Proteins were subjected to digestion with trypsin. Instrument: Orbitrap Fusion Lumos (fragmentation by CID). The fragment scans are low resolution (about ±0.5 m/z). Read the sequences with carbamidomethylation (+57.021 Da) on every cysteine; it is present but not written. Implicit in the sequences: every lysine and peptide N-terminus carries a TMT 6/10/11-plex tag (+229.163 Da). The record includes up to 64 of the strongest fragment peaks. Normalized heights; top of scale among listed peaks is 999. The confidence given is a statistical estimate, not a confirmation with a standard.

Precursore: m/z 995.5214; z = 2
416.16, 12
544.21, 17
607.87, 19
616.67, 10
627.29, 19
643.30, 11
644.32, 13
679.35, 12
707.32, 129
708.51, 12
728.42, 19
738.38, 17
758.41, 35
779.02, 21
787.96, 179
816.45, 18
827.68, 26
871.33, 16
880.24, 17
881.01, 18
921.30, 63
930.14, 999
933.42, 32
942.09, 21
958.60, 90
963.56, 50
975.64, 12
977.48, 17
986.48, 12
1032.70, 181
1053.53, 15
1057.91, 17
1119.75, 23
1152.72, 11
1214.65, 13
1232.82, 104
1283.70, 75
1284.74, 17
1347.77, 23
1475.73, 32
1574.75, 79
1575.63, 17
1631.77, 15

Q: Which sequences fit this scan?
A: AENYPEVSIDQVGQVL
Conf.: 0.99

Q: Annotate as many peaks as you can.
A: 707.32 b4 | 708.51 b4 13C | 758.41 y7 | 933.42 b6 | 958.60 y9 | 1032.70 b7 | 1119.75 b8 | 1232.82 b9 | 1283.70 y12 | 1284.74 y12 13C | 1347.77 b10 | 1475.73 b11 | 1574.75 b12 | 1575.63 b12 13C

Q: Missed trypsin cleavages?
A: No missed cleavages.